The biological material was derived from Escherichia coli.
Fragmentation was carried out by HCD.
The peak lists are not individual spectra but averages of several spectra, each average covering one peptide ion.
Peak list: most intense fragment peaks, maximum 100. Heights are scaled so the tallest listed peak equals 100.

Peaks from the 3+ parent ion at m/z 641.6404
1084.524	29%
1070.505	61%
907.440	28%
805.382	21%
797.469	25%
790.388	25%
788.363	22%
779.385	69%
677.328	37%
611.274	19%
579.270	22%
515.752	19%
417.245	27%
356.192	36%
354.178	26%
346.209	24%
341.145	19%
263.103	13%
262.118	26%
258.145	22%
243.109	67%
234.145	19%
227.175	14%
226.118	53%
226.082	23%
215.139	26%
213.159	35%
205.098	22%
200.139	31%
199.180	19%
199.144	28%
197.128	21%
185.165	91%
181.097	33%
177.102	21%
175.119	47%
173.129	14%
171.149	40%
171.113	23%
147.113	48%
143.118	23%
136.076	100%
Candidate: NQIQFFDPQQMEAAQK - 0.99
Calculated mass: 1921.8992 Da
Matched intensity: 29%
Protein: Probable cyclic di-GMP phosphodiesterase PdeK (pdeK, P37649)
Organism: Escherichia coli
Interpreted peaks: 147.11 y1 +K, 346.21 y3 +AQ, 417.25 y4 +A, 677.33 y6 +ME, 805.38 y7 +Q, 515.75 y9(2+) +PQ, 243.11 b2 +NQ, 356.19 b3 +I, 258.15 y2-NH3, 788.36 y7-NH3, 226.08 b2-NH3, 341.15 internal DPQ, 354.18 internal PQQ